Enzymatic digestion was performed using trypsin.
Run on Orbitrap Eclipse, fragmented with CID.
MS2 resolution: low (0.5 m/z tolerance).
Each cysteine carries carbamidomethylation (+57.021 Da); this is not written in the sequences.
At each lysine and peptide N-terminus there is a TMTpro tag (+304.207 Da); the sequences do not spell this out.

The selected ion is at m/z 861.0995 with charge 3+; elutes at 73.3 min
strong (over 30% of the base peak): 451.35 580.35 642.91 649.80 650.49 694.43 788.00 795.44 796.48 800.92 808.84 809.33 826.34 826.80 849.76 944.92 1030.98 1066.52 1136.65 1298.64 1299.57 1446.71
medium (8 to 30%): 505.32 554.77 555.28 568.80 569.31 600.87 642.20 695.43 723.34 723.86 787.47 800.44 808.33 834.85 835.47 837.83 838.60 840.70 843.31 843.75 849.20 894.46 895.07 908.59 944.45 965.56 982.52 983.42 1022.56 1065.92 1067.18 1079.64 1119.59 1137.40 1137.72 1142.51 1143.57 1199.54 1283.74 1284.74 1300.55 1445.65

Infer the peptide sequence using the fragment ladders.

From precursor m/z 861.0995 and charge 3+, the neutral mass comes to 2580.277 Da.

Series: y; read from: C-terminus; start: water plus a proton (19.018):
y1 451.35: +432.33 = K(+304.21)
y2 580.35: +129.00 = E
y3 694.43: +114.08 = N
y4 795.44: +101.01 = T
y5 908.59: +113.15 = L/I
y6 965.56: +56.97 = G
y7 1022.56: +57.00 = G
y8 1079.64: +57.08 = G
y9 1136.65: +57.01 = G
y10 1283.74: +147.09 = F
Remainder from the last y ion to MH+: 1297.54 = a gap, left open

From the N-terminus, the b series, with one proton (1.007) as its origin:
b2 505.32: +504.31 = a gap that fits A + E, or L/I + S, or T + V, after taking off the terminal +304.21 (order open)
b ion 982.52: +477.20 = a gap, left open
b ion 1142.51: +159.99 = C(+57.02)
b ion 1199.54: +57.03 = G
b ion 1298.64: +99.10 = V
b ion 1445.65: +147.01 = F

That gives [gap 504.31][gap 477.20]CGVFGGGGLTNEK; these steps do not settle the rest. Read L as L or I.

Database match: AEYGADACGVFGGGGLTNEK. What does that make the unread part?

504.31 Da is [TMTpro]-AE, whose residues add up to 504.287.
477.20 Da is YGADA, whose residues add up to 477.186.
The whole peptide comes to 2580.278 Da, against 2580.277 measured.

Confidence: 0.99
Interpreted peaks:
y1 +K	451.35
y2 +E	580.35
y3 +N	694.43
y4 +T	795.44
y5 +L	908.59
y6 +G	965.56
y7 +G	1022.56
y8 +G	1079.64
y9 +G	1136.65
y9 2+	568.80
y10 +F	1283.74
y13 2+ +CGV	800.44
b2 +AE	505.32
b7	982.52
b8 +C	1142.51
b9 +G	1199.54
b10 +V	1298.64
b10 2+	649.80
b11 +F	1445.65
b11 2+	723.34
b14 2+ +GGG	808.84
b17 2+ +GLT	944.92
b19 2+ +NE	1065.92
y9-NH3	1119.59
y3 iso1	695.43
b7 iso1	983.42
b8 iso1	1143.57
y10 iso1	1284.74
b10 iso1	1299.57